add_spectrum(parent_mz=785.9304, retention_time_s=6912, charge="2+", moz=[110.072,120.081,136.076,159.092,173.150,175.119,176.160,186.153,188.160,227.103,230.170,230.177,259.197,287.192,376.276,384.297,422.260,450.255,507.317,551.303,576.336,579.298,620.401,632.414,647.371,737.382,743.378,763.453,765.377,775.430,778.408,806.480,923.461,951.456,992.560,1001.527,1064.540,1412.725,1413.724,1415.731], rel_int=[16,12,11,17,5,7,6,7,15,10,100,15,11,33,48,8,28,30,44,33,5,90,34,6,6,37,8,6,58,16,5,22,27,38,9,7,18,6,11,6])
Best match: (tmt)-GYEWWLMK(tmt) (prob. 0.99)
PTMs: a TMT 6/10/11-plex tag on the N-terminus and a TMT 6/10/11-plex tag on K8
Formula: C71[13C]8H113N13[15N]2O16S
Calculated monoisotopic mass: 1569.8420 Da
Precursor mass error: +2.7 ppm
Intensity explained: 79%
Backbone bonds with an ion: 7 of 7
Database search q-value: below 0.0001
Species: Homo sapiens
Matched peaks:
136.076,immonium Y
159.092,immonium W
230.170,tag ion
259.197,a1
287.192,b1
376.276,y1
422.260,a2
450.255,b2
507.317,y2
551.303,a3
579.298,b3
620.401,y3
737.382,a4
765.377,b4
806.480,y4
923.461,a5
951.456,b5
992.560,y5
1064.540,b6

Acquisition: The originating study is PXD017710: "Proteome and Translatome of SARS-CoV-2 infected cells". Species: Homo sapiens. Sample details: run type: fraction series; material: cells; fraction: 7. The protein sample was treated with trypsin for digestion. Instrument and fragmentation method: Q Exactive HF, HCD.